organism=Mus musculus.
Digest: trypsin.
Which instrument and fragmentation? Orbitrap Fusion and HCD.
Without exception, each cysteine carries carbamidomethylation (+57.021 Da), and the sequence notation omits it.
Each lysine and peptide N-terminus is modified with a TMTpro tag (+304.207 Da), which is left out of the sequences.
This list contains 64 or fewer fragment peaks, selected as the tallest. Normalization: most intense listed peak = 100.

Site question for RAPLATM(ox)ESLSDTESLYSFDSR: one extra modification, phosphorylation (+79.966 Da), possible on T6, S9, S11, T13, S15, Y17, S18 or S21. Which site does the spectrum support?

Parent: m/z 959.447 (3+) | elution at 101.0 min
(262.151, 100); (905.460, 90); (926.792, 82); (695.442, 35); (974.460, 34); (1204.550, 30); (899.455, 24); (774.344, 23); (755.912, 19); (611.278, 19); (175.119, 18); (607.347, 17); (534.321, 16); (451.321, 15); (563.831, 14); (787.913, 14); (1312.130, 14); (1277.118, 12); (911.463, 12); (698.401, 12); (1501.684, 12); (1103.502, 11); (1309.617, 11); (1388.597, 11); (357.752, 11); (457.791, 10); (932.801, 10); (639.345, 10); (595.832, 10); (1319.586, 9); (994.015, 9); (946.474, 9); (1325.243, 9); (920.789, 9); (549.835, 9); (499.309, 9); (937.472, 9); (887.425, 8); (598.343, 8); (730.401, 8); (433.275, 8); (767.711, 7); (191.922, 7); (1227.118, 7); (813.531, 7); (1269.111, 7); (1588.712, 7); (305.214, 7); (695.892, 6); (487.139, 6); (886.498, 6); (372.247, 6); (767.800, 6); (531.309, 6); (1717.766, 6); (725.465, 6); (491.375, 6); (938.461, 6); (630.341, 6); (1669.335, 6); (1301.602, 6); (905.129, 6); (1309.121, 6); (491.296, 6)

On the basis of b9^2+ at 639.345 and b10^2+ at 695.892, the site that fits is S11, not S9. The signal assigned to y10 at 1204.550 and y11 at 1319.586 is compatible with S11 and not with T13. Ion evidence (y8 at 974.460, y9 at 1103.502 and y10 at 1204.550) fits S11, not S15. The site is S11: RAPLATM(ox)ESLS(ph)DTESLYSFDSR.

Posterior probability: 0.98
Fragment assignments: y1 175.119 | y2 262.151 | y5 611.278 | y6 774.344 | y7 887.425 | y8 974.460 | y9 1103.502 | y10 1204.550 | y11 1319.586 | b5 813.531 | b6^2+ 457.791 | b7^2+ 531.309 | b8^2+ 595.832 | b9^2+ 639.345 | b10^2+ 695.892 | y12-H3PO4 1388.597 | y13-H3PO4 1501.684 | y14-H3PO4 1588.712 | y15-H3PO4 1717.766 | b4-NH3 725.465 | b9-H2O^2+ 630.341 | b11-H3PO4^2+ 730.401 | b12-H3PO4^2+ 787.913 | b15-H3PO4^2+ 946.474 | p-H3PO4^3+ 926.792 | intact tag 305.214